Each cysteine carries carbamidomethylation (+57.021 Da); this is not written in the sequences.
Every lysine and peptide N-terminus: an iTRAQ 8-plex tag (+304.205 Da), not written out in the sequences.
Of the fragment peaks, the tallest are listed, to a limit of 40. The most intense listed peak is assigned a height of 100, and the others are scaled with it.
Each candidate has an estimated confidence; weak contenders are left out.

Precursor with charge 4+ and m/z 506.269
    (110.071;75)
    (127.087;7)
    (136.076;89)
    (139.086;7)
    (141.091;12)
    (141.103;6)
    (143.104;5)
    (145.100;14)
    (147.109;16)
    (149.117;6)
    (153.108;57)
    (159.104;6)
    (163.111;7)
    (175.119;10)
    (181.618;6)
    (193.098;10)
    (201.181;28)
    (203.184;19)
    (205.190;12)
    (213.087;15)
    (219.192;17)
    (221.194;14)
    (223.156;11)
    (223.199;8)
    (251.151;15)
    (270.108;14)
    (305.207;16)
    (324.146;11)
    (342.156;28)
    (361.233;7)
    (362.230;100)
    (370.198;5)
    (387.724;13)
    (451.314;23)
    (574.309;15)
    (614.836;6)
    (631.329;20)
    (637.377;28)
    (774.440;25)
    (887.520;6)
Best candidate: GPN[+0.9840]GYGFHLHGEK (0.98)
PTMs: deamidation on N3
Chemical formula: C78[13C]14H136N24[15N]2O25
Monoisotopic mass: 2021.0580 Da
Bond coverage: 8 of 12
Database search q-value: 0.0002
From protein: Na(+)/H(+) exchange regulatory cofactor NHE-RF1 (NHERF1, A0A8C2S455)
Position in protein: 20-32
Organism: Capra hircus
Neutral mass: 2021.047 Da
Order taken from the database: P2-N3, G6-H8, G11-E12
Fragment assignments: 451.314 y1 | 637.377 y3 | 774.440 y4 | 387.724 y4(2+) | 887.520 y5 | 614.836 y8(2+) | 362.230 b1 | 574.309 b3 | 631.329 b4 | 213.087 internal PN[+0.9840] | 270.108 internal PN[+0.9840]G | 342.156 internal GFH | 110.071 immonium H | 136.076 immonium Y

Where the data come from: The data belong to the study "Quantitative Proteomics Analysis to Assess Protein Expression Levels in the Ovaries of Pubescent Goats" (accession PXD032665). Sample organism: Capra hircus. The sample: strain: Anhui white goat; material: ovary; itraq mix: prepubertal and pubertal ovaries. Protein digestion was performed with trypsin. Measurements were performed with Q Exactive HF as the instrument.